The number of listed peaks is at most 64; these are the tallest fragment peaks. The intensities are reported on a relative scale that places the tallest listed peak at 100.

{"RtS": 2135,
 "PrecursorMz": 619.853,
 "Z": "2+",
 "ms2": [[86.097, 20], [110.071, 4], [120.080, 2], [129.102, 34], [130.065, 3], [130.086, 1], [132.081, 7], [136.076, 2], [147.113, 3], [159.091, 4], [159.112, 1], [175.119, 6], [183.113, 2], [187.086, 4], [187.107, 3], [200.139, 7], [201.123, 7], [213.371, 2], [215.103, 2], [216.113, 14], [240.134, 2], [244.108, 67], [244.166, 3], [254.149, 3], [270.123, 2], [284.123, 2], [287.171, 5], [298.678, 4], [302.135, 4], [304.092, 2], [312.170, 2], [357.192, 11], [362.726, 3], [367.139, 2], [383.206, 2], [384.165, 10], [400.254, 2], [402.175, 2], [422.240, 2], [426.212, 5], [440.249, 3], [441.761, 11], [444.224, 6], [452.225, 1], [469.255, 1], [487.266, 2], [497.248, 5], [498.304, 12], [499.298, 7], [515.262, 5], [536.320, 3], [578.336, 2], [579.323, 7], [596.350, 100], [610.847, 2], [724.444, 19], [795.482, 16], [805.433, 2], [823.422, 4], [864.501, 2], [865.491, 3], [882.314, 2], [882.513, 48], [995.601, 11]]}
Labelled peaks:
| m/z | ion |
|---|---|
| 175.119 | y1 +R |
| 499.298 | y4 +PLN |
| 596.350 | y5 +P |
| 298.678 | y5++ |
| 724.444 | y6 +K |
| 362.726 | y6++ |
| 795.482 | y7 +A |
| 882.513 | y8 +S |
| 441.761 | y8++ |
| 995.601 | y9 +I |
| 498.304 | y9++ |
| 244.108 | b2 +GW |
| 357.192 | b3 +I |
| 444.224 | b4 +S |
| 515.262 | b5 +A |
| 579.323 | y5-NH3 |
| 864.501 | y8-H2O |
| 865.491 | y8-NH3 |
| 426.212 | b4-H2O |
| 497.248 | b5-H2O |
| 216.113 | a2 |
| 487.266 | a5 |
| 610.847 | precursor-H2O++ |
| 183.113 | internal IS-H2O |
| 200.139 | internal AK |
| 201.123 | internal IS |
| 287.171 | internal SAK |
| 400.254 | internal ISAK |
| 422.240 | internal PPLN |
| 86.097 | imm(L/I) |
| 159.091 | imm(W) |
Proposed sequence: GWISAKPPLNR
Estimated confidence: 0.99
Matched intensity: 77%
Residues whose order the peaks leave open: G1-W2, P8-N10

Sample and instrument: Sample source (organism): Maribacter sp. MAR_2009_72. Recorded for this sample: strain: MAR_2009_72 (DSM 29384); material: cells; medium: HaHa_100V with 0.3 g/L casamino acids; treatment: galactose; dose: 2 g/L; time: harvest at OD600 0.25. The sample was digested using trypsin. Data were collected with HCD fragmentation on Q Exactive HF.